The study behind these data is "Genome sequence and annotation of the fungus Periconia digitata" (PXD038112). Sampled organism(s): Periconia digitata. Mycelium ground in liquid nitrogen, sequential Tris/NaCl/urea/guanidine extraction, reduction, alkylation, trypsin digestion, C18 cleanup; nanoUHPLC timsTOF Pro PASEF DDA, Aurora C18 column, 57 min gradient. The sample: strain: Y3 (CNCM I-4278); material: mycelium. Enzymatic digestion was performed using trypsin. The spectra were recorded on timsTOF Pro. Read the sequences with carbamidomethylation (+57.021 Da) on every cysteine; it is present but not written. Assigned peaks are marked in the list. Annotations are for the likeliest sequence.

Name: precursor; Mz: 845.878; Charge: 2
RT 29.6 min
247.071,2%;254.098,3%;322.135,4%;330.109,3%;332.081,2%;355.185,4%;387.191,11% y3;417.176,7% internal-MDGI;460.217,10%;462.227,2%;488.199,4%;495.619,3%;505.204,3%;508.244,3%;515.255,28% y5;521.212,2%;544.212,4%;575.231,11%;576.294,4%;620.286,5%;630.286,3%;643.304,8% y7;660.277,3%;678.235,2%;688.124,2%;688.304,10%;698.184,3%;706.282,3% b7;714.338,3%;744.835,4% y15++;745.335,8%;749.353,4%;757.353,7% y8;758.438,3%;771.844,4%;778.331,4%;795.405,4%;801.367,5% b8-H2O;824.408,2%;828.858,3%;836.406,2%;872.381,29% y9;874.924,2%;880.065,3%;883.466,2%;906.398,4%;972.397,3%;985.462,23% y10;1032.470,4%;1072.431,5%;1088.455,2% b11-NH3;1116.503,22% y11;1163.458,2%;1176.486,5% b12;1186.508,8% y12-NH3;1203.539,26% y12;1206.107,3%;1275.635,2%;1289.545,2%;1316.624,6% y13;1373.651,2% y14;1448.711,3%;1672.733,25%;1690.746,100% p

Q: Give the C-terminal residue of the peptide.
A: R = arginine.

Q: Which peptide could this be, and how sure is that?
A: {"AMDGISMLDNGAGAPDR": "very high"}

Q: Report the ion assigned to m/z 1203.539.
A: Ion: y12. m/z: 1203.539. Corresponds to the last 12 residues (SMLDNGAGAPDR), charge 1+.